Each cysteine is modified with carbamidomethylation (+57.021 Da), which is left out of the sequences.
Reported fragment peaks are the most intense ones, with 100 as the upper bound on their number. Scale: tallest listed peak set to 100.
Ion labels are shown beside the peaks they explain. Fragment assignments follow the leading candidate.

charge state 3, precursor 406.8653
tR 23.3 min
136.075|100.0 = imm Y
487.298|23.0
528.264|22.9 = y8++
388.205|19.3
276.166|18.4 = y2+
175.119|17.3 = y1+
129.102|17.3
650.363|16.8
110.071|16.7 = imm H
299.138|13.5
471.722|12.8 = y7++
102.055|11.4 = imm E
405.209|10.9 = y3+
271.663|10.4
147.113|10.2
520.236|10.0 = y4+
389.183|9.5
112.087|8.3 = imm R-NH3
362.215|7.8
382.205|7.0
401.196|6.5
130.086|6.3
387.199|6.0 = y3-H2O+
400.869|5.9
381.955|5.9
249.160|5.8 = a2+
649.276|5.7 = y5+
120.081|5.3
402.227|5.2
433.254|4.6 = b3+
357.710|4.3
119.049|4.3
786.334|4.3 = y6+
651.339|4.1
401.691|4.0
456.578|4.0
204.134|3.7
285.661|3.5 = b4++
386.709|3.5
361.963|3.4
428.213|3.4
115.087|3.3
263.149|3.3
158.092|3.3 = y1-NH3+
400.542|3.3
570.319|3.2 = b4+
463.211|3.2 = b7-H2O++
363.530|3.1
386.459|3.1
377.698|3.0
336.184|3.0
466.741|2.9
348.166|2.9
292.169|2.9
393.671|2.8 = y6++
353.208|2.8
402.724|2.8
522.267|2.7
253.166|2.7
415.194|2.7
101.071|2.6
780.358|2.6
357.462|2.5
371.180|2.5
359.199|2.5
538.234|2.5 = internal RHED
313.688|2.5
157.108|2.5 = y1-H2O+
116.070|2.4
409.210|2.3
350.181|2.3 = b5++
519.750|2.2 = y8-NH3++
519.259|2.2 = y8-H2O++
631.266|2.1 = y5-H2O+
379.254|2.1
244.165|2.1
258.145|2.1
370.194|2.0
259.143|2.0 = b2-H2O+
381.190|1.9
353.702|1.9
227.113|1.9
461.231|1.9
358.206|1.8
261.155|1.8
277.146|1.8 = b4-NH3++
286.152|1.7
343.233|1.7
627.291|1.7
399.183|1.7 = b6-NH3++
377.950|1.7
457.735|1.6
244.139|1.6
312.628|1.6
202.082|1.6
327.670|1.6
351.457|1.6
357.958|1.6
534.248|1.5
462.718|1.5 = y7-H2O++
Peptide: YLRHEDETR (high, 99%)
PTMs: none
Elemental formula: C51H79N17O18
Theoretical neutral mass: 1217.5789 Da
Precursor mass error: -4.0 ppm
Cleavages seen: 8 of 8
Observed mass: 1217.574 Da

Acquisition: This sample is of Homo sapiens origin. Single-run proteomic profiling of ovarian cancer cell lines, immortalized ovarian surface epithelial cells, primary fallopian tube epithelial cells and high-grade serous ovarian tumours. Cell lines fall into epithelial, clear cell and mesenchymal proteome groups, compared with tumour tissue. Sample details: material: cell line; strain: TYKNUCP. Digestion was done with trypsin. The method of fragmentation was HCD.